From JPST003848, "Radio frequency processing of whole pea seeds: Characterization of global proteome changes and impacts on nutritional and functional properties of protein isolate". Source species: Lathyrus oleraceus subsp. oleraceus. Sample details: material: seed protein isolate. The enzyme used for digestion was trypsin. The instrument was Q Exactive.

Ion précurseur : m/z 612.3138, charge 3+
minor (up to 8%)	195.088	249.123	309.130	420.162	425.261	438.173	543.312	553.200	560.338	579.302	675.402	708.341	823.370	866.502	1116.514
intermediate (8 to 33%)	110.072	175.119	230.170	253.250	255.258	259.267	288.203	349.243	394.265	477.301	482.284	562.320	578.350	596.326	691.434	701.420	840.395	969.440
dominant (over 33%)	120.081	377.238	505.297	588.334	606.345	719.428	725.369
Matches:
#1 [TMT6plex]-FQTLFEN[Deamidated]ENGHIR (very high)
PTMs: a TMT 6/10/11-plex tag on the N-terminus and deamidation on N7
Elemental formula: C79[13C]4H124N21[15N]O25
Theoretical neutral mass: 1833.9213 Da
Cleavages seen: 12 of 12
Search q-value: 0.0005
Ion assignments: [(110.072, "immonium H"), (120.081, "immonium F"), (175.119, "y1+"), (195.088, "int(GH)"), (230.170, "tag ion"), (288.203, "y2+"), (309.130, "int(NGH)"), (349.243, "a1+"), (377.238, "b1+"), (425.261, "y3+"), (438.173, "int(ENGH)"), (477.301, "a2+"), (482.284, "y4+"), (505.297, "b2+"), (578.350, "a3+"), (579.302, "y5-NH3+"), (588.334, "b3-H2O+"), (596.326, "y5+"), (606.345, "b3+"), (691.434, "a4+"), (701.420, "b4-H2O+"), (708.341, "y6-NH3+"), (719.428, "b4+"), (725.369, "y6+"), (823.370, "y7-NH3+"), (840.395, "y7+"), (866.502, "b5+"), (969.440, "y8+"), (1116.514, "y9+")]